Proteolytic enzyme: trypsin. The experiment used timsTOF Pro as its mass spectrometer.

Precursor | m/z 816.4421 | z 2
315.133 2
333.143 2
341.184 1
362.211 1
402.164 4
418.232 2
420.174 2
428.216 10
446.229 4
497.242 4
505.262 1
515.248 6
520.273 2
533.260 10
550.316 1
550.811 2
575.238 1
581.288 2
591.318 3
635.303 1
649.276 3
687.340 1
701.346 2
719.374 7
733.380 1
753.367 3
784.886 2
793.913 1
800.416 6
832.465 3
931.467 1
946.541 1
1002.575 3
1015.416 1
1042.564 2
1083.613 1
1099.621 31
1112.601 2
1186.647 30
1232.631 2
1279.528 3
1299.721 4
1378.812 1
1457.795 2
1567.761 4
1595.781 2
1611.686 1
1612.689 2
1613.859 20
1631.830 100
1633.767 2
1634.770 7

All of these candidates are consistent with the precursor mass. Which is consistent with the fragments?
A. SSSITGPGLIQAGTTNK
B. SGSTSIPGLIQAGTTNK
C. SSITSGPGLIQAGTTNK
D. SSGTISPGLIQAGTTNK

Candidate D. Tally of matched b and y ions: 12 for A, 14 for B, 12 for C and 16 for D.

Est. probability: 99%
Matched peaks: b4-H2O at 315.133, b4 at 333.143, y3 at 362.211, a5 at 418.232, b5-H2O at 428.216, b5 at 446.229, a6 at 505.262, b6-H2O at 515.248, y5 at 520.273, b6 at 533.260, y11++ at 550.316, y6 at 591.318, b8 at 687.340, y7-H2O at 701.346, y7 at 719.374, b9 at 800.416, y8 at 832.465, y10 at 1002.575, y11 at 1099.621, b12 at 1112.601, y12 at 1186.647, y13 at 1299.721, y15 at 1457.795